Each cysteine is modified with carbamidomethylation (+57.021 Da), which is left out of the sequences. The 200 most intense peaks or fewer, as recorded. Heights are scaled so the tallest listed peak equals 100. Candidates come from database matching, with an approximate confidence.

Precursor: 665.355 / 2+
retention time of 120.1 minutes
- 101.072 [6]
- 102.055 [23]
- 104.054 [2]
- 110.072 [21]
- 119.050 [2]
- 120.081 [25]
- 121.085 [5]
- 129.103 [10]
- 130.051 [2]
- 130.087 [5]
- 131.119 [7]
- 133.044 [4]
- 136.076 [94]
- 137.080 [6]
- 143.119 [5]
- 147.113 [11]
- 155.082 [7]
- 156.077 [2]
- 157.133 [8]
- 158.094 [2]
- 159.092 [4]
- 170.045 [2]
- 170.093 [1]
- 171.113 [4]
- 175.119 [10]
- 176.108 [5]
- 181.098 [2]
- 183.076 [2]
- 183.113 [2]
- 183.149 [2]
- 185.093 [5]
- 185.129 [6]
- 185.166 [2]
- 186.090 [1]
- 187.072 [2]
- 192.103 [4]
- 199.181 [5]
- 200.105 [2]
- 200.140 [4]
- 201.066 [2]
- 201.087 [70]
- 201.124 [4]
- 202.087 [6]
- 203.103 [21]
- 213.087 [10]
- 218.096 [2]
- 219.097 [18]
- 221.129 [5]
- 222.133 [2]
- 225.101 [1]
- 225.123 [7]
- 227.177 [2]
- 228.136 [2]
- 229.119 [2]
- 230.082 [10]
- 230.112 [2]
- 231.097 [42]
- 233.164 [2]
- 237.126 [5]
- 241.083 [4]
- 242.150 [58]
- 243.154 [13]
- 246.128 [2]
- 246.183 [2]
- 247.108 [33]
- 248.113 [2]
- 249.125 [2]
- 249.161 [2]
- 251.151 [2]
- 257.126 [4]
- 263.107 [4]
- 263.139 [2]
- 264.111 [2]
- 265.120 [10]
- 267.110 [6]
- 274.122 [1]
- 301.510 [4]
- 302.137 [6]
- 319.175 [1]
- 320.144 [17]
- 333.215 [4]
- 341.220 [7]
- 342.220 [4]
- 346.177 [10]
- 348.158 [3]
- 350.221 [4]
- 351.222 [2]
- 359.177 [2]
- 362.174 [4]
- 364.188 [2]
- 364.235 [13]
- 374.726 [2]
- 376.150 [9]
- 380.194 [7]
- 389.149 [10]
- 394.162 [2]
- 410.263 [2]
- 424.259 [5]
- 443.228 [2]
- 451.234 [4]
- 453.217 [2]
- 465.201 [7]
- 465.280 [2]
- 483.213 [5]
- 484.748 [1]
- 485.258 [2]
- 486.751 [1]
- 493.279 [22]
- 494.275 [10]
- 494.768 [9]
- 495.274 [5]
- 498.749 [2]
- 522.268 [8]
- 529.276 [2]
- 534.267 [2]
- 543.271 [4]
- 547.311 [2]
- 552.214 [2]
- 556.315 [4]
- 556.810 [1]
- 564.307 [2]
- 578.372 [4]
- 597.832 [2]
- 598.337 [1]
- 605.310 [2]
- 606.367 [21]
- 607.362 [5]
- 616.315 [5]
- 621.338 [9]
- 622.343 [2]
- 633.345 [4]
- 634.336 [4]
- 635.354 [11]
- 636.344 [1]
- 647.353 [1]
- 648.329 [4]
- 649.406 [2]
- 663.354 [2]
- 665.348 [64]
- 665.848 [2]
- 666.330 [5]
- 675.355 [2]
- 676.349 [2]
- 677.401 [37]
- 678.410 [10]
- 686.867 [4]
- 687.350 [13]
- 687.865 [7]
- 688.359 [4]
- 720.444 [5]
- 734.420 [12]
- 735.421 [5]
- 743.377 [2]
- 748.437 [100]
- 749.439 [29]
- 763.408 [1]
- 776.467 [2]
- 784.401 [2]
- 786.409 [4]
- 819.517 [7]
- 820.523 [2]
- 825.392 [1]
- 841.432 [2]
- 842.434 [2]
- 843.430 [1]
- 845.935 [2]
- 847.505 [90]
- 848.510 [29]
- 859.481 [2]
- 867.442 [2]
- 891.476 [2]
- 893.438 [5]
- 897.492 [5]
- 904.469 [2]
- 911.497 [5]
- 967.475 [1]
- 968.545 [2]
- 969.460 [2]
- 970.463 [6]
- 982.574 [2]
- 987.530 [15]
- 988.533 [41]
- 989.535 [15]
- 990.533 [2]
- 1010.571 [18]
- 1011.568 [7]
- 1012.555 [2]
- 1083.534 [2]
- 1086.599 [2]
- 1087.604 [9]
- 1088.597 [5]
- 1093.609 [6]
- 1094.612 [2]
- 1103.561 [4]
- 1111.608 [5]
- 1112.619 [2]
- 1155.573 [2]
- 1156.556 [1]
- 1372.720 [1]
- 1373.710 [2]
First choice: LIHELAAVYTEA, confident, 99%
Modified residues: none | Chemical formula: C61H96N14O19 | Calculated monoisotopic mass: 1328.6976 Da | Explained intensity: 61% | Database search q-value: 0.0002 | Cleavage: one end was not made by the enzyme | Order taken from the database: E11-A12
Labelled peaks: [(748.437, "b7"), (136.076, "Imm-Y"), (847.505, "b8"), (201.087, "y2-H2O"), (242.150, "internal AAV"), (231.097, "internal TE"), (677.401, "b6"), (247.108, "internal YT-H2O"), (749.439, "b7 isotope"), (848.510, "b8 isotope"), (102.055, "Imm-E"), (493.279, "b4"), (606.367, "b5"), (110.072, "Imm-H"), (203.103, "internal TE-CO"), (219.097, "y2"), (1010.571, "b9"), (320.144, "y3"), (243.154, "internal AAV isotope"), (364.235, "b3"), (265.120, "internal YT"), (213.087, "internal TE-H2O"), (678.410, "b6 isotope"), (346.177, "internal VYT-H2O"), (376.150, "internal YTE-H2O"), (157.133, "internal LA-CO"), (380.194, "internal IHE"), (819.517, "a8"), (1011.568, "b9 isotope"), (465.201, "y4-H2O"), (1093.609, "b10-H2O"), (302.137, "y3-H2O"), (267.110, "internal HE"), (137.080, "Imm-Y isotope"), (185.129, "internal LA"), (143.119, "internal AV-CO"), (483.213, "y4"), (424.259, "b8++"), (720.444, "a7"), (199.181, "a2"), (237.126, "internal YT-CO"), (1111.608, "b10"), (543.271, "y10-H2O++"), (556.315, "b10++"), (1103.561, "y10"), (171.113, "internal AV"), (451.234, "internal HELA"), (578.372, "a5"), (1094.612, "b10-H2O isotope"), (251.151, "internal IH"), (547.311, "b10-H2O++"), (248.113, "internal YT-H2O isotope"), (374.726, "b7++"), (394.162, "internal YTE"), (649.406, "a6"), (982.574, "a9"), (227.177, "b2"), (465.280, "a4"), (364.188, "internal VYT"), (820.523, "a8 isotope"), (1112.619, "b10 isotope"), (263.139, "internal VY")]

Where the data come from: Conditions of this sample: organism: Gallus gallus; fraction: high-pH fraction 7. Proteins were subjected to digestion with trypsin. Spectra from Q Exactive, fragmentation method HCD.